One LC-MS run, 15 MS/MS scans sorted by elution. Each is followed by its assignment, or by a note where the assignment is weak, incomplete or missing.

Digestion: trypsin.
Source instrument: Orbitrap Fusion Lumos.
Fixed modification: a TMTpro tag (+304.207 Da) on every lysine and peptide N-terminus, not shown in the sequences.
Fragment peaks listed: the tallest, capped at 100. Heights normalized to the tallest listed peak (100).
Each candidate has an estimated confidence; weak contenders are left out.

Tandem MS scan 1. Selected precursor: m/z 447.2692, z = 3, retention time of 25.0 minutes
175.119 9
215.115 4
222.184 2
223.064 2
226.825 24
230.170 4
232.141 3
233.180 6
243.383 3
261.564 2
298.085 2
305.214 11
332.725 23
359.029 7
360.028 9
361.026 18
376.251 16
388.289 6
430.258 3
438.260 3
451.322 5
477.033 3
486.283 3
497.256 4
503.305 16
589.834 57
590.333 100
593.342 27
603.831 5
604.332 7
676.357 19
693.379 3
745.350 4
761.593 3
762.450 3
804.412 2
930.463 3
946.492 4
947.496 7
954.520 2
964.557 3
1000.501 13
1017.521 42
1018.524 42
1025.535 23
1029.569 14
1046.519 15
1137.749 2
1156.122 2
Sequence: AANDKGR
How sure: low, 50%
Peak labels: 332.725 is y_3++, 676.357 is b_4, 376.251 is b_1, 305.214 is tag ion, 175.119 is y_1, 215.115 is y_2-NH3, 964.557 is y_6, 438.260 is y_5-H2O++, 762.450 is y_4-NH3, 232.141 is y_2

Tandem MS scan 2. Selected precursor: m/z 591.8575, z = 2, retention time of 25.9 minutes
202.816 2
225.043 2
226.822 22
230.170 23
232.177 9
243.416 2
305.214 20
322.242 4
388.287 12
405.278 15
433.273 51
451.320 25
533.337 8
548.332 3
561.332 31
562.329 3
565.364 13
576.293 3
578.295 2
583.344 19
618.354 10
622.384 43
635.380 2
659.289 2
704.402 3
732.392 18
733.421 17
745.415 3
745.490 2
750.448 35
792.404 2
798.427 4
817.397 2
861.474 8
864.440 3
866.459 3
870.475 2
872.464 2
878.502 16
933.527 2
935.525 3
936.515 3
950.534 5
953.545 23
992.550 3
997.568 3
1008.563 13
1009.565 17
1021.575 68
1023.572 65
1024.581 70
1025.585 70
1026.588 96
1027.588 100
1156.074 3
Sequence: no peptide assigned

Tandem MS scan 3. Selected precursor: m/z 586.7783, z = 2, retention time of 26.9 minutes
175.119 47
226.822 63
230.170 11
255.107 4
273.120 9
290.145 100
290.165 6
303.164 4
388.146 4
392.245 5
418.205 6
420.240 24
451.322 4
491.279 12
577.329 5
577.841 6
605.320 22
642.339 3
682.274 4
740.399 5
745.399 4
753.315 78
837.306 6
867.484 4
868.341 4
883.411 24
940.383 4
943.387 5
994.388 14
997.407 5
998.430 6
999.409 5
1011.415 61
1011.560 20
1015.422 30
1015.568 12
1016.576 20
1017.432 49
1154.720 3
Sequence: DANYDDR
How sure: low, 60%
Peak labels: 290.145 is y_2, 753.315 is y_6, 175.119 is y_1, 883.411 is b_5, 420.240 is b_1, 605.320 is b_3, 491.279 is b_2, 273.120 is y_2-NH3, 998.430 is b_6, 392.245 is a_1, 577.329 is a_3, 388.146 is y_3-NH3, 682.274 is y_5

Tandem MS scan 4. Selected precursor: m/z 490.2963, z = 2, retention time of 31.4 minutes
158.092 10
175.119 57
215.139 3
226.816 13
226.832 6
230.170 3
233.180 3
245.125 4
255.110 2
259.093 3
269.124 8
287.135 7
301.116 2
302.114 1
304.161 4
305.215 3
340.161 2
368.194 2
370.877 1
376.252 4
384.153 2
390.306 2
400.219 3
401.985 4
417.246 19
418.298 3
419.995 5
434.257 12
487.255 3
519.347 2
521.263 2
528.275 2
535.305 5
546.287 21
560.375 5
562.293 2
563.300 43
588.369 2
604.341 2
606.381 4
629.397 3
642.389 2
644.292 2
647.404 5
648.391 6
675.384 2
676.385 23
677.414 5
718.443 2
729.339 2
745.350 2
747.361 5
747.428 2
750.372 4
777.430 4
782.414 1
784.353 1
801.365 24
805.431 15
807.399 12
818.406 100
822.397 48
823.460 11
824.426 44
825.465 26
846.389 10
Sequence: AIASASR
How sure: low, 40%
Competing matches: ALASASR (very low, 5%)
Mass alone cannot separate the I and L versions.
Peak labels, taking the likeliest candidate: 175.119 is y_1, 158.092 is y_1-NH3, 560.375 is b_3, 647.404 is b_4, 245.125 is y_2-NH3, 376.252 is b_1, 305.215 is tag ion, 629.397 is b_4-H2O, 718.443 is b_5, 604.341 is y_6

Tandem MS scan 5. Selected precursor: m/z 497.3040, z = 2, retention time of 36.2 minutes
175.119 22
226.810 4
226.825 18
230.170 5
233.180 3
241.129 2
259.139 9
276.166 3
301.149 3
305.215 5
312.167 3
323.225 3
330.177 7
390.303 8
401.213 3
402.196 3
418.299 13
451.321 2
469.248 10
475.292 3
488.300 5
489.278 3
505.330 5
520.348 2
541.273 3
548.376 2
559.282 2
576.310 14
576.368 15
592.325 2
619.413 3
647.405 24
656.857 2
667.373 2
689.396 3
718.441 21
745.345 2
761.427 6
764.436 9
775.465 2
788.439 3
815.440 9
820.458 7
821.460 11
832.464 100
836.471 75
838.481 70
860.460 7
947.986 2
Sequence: ISAAATR
How sure: high, 90%
Monoisotopic mass: 992.5939 Da
Peak labels: 647.405 is b_4, 175.119 is y_1, 718.441 is b_5, 576.368 is b_3, 576.310 is y_6, 418.299 is b_1, 259.139 is y_2-NH3, 390.303 is a_1, 330.177 is y_3-NH3, 488.300 is p-H2O++, 505.330 is b_2, 305.215 is tag ion, 276.166 is y_2, 301.149 is SAAA internal, 489.278 is y_5, 401.213 is y_4-NH3, 619.413 is a_4, 548.376 is a_3, 559.282 is y_6-NH3

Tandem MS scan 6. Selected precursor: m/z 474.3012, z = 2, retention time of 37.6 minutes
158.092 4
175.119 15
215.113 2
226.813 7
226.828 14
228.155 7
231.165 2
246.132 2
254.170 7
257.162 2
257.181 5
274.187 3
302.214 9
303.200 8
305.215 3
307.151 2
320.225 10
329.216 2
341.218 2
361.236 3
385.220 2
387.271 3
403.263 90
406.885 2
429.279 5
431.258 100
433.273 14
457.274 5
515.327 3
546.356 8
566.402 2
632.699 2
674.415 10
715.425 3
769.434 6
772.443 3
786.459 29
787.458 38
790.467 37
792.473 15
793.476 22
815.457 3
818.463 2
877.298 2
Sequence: AGAGLVR
How sure: very low, 20%
Competing matches: AGAGIVR (very low, 20%)
Mass alone cannot separate the I and L versions.
Peak labels, taking the likeliest candidate: 175.119 is y_1, 433.273 is b_2, 674.415 is b_5, 158.092 is y_1-NH3, 515.327 is y_5, 274.187 is y_2, 387.271 is y_3, 305.215 is tag ion, 257.162 is y_2-NH3

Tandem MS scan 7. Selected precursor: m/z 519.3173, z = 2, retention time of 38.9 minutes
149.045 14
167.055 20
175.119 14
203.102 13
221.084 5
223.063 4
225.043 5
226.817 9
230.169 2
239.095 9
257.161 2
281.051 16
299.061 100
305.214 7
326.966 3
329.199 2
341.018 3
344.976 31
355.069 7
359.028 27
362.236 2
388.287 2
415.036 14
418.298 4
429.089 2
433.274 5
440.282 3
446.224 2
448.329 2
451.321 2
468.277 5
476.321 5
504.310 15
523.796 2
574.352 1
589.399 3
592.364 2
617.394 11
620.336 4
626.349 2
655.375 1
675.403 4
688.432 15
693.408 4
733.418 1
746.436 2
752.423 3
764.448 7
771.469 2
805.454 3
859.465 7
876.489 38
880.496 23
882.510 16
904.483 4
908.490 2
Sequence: ISSTAVR
How sure: moderate, 65%
Peak labels: 175.119 is y_1, 764.448 is b_5, 305.214 is tag ion, 620.336 is y_6, 675.403 is b_4-H2O, 693.408 is b_4, 418.298 is b_1, 257.161 is y_2-NH3, 746.436 is b_5-H2O, 592.364 is b_3, 574.352 is b_3-H2O

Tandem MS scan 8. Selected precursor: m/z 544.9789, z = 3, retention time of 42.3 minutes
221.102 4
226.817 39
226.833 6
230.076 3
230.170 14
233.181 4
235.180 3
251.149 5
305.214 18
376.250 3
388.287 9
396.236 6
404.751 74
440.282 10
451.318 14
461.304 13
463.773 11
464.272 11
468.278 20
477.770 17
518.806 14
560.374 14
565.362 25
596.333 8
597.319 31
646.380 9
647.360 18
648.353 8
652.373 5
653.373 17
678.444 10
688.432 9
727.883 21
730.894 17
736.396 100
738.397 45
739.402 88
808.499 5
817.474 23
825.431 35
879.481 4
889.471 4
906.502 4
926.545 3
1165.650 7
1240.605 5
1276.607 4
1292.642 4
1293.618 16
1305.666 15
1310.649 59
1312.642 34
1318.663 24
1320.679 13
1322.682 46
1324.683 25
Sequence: none found

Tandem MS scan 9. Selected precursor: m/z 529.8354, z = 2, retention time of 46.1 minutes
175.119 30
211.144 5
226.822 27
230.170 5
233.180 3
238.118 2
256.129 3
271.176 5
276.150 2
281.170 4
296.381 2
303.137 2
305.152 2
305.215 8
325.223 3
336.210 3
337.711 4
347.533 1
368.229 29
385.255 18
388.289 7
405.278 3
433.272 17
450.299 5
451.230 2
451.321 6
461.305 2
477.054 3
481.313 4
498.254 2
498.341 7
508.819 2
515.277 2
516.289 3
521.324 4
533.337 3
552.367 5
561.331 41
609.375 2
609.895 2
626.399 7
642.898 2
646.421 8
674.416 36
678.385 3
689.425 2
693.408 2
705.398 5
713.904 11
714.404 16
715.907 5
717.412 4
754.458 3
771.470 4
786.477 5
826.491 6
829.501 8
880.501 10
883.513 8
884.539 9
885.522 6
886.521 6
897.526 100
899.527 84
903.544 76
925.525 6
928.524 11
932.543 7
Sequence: unknown

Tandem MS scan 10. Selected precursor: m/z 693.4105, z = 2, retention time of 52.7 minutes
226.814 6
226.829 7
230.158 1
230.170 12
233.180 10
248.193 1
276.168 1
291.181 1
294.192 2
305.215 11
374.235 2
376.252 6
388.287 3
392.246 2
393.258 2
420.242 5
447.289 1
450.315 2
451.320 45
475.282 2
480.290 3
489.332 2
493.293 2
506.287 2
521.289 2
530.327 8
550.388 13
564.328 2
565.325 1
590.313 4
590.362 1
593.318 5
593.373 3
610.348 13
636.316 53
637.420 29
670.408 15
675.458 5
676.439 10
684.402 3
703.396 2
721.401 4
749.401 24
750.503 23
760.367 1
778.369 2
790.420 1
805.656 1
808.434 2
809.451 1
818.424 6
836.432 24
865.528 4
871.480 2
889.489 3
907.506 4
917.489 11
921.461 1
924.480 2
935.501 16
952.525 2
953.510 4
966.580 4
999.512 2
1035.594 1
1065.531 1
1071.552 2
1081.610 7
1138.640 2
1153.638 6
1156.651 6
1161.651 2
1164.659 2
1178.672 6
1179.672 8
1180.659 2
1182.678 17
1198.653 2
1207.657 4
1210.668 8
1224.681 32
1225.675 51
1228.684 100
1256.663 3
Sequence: no peptide assigned

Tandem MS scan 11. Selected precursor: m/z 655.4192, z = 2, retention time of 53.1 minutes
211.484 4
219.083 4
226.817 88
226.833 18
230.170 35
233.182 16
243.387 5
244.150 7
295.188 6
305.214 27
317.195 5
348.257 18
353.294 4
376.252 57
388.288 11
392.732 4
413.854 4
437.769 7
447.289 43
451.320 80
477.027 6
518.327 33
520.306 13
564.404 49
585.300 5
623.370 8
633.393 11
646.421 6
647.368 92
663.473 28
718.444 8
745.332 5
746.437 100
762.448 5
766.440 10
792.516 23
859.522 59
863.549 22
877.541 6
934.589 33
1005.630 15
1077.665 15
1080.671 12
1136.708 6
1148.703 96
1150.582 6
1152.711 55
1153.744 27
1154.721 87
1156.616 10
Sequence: AAAEVIK
How sure: high, 95%
Monoisotopic mass: 1308.8262 Da
Peak labels: 746.437 is b_5, 647.368 is b_4, 451.320 is y_1, 859.522 is b_6, 376.252 is b_1, 564.404 is y_2, 447.289 is b_2, 934.589 is y_6, 518.327 is b_3, 663.473 is y_3, 305.214 is tag ion, 792.516 is y_4, 863.549 is y_5, 348.257 is a_1, 718.444 is a_5, 646.421 is p-H2O++

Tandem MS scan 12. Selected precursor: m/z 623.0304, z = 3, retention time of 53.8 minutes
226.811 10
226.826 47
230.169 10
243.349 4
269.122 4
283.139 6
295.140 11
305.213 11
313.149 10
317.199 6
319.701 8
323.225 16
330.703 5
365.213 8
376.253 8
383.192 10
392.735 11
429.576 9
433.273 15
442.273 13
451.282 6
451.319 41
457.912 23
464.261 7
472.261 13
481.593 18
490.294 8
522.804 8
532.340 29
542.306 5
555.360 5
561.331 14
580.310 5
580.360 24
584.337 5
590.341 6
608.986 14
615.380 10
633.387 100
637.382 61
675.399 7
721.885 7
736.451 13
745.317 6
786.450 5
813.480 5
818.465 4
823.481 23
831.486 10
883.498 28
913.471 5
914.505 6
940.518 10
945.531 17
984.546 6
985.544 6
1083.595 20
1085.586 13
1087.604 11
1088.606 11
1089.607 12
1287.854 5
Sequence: HLTQVTPAGQEIIR
How sure: moderate, 65%
Peak labels: 883.498 is y_8, 442.273 is b_1, 305.213 is tag ion, 392.735 is b_4++, 319.701 is b_3-H2O++, 985.544 is y_9 isotope, 984.546 is y_9, 786.450 is y_7, 555.360 is b_2, 542.306 is y_10++

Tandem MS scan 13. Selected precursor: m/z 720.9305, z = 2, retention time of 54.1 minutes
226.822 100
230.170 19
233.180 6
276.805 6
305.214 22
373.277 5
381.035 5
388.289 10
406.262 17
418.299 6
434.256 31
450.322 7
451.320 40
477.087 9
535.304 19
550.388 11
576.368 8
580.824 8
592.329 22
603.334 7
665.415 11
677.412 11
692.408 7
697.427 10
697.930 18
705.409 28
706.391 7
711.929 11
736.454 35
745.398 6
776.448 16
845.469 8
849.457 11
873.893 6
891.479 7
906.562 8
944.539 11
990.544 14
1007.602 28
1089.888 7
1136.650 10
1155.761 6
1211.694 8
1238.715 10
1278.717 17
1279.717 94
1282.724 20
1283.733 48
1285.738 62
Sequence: ETQIDVK
How sure: low, 55%
Peak labels: 451.320 is y_1, 434.256 is b_1, 1007.602 is y_6, 305.214 is tag ion, 535.304 is b_2, 406.262 is a_1, 776.448 is b_4, 990.544 is b_6, 711.929 is p-H2O++, 665.415 is y_3, 550.388 is y_2, 906.562 is y_5, 891.479 is b_5

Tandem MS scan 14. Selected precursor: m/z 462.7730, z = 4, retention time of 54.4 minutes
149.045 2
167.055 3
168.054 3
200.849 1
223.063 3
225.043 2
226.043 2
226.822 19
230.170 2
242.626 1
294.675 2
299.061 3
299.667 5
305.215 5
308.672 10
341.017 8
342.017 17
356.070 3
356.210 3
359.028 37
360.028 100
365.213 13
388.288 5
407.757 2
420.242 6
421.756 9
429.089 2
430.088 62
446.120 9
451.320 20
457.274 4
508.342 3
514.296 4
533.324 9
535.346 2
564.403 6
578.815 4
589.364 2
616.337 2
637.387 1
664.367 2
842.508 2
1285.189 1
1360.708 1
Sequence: DLMDKEGK
How sure: high, 90%
Monoisotopic mass: 1847.0644 Da
Peak labels: 451.320 is y_1, 533.324 is b_2, 420.242 is b_1, 305.215 is tag ion, 508.342 is y_2, 664.367 is b_3, 535.346 is y_4++, 637.387 is y_3

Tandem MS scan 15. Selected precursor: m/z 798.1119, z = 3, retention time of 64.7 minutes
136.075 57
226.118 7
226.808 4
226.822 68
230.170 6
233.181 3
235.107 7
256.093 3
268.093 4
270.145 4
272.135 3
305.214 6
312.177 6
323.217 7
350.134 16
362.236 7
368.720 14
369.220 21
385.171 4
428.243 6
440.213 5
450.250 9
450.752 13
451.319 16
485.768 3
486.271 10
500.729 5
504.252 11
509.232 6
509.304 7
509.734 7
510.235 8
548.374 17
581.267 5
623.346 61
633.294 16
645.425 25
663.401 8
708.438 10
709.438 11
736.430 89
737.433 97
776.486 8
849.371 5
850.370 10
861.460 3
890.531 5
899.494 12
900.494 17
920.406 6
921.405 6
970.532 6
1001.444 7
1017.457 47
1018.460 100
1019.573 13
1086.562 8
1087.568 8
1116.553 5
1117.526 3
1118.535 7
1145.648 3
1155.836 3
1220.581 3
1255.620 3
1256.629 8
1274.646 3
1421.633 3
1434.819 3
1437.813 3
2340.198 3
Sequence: ASSLLNEPQVDTSTPPK
How sure: moderate, 80%
Peak labels: 645.425 is y_3, 548.374 is y_2, 451.319 is y_1, 1019.573 is b_7, 776.486 is b_5, 663.401 is b_4, 323.217 is y_3++, 305.214 is tag ion, 890.531 is b_6
Probably co-isolated: GFNIYADSTVPATDESQNR, 3+, precursor 797.06. Ions: 504.252 is y_4, 509.304 is b_2, 623.346 is b_3, 633.294 is y_5, 736.430 is b_4, 849.371 is y_7, 899.494 is b_5, 920.406 is y_8, 970.532 is b_6, 1017.457 is y_9